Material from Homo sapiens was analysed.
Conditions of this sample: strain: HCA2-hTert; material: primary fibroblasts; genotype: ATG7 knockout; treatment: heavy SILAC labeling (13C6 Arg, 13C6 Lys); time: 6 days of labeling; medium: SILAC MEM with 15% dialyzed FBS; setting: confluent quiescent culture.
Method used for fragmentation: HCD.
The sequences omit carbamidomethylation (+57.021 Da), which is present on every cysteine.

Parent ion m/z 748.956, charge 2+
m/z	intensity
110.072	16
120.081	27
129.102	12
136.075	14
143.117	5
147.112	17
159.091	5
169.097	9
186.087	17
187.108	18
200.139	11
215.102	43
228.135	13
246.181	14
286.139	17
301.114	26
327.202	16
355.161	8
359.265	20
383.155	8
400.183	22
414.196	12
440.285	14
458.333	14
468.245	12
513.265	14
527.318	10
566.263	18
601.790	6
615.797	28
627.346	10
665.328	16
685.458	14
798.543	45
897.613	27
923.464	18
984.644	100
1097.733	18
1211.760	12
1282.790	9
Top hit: VDANLSVLNLVIVK
Conf.: near certain
Close rivals: nothing close
Chemical formula: C68H121N17O20; Theoretical neutral mass: 1495.8974 Da; Bond coverage: 11 of 13; From protein: Small ribosomal subunit protein eS6 (RPS6, P62753); Residues: 102-115
Assigned peaks: 984.644 (y(9)); 798.543 (y(7)); 215.102 (b(2)); 897.613 (y(8)); 301.114 (internal-DAN); 400.183 (b(4)); 359.265 (y(3)); 1097.733 (y(10)); 187.108 (a(2)); 147.112 (y(1)); 286.139 (b(3)); 186.087 (internal-AN); 327.202 (internal-VLN); 440.285 (internal-VLNL); 458.333 (y(4)); 685.458 (y(6)); 246.181 (y(2)); 513.265 (b(5)); 228.135 (internal-NL); 414.196 (internal-DANL); 1211.760 (y(11)); 129.102 (y(1)-H2O); 200.139 (internal-NL-CO); 383.155 (b(4)-NH3)